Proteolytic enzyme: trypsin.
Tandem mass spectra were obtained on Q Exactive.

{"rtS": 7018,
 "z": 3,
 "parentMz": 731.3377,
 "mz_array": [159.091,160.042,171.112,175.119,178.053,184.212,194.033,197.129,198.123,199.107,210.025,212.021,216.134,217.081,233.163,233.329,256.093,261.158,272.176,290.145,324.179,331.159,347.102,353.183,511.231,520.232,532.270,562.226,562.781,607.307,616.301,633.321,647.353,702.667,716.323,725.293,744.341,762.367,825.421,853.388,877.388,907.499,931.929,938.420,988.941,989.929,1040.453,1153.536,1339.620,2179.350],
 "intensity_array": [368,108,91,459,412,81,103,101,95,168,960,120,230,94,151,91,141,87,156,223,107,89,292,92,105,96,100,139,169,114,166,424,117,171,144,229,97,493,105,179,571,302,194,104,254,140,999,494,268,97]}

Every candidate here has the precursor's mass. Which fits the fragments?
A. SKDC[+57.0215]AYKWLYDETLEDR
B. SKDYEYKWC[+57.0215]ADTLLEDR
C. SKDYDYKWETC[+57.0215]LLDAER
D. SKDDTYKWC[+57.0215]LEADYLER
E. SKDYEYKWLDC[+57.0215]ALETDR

Candidate A, SKDC[+57.0215]AYKWLYDETLEDR.

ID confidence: secure
Matched peaks: [(1040.453, "y8+"), (877.388, "y7+"), (1153.536, "y9+"), (762.367, "y6+"), (175.119, "y1+"), (633.321, "y5+"), (159.091, "imm. W"), (347.102, "DC[+57.0215]A internal"), (1339.620, "y10+"), (988.941, "y15++"), (216.134, "b2+"), (725.293, "b6+"), (290.145, "y2+"), (853.388, "b7+"), (199.107, "b2-NH3+"), (616.301, "y5-NH3+"), (562.226, "b5+"), (511.231, "b8-H2O++"), (532.270, "y4+"), (744.341, "y6-H2O+"), (520.232, "b8++"), (198.123, "b2-H2O+"), (331.159, "b3+")]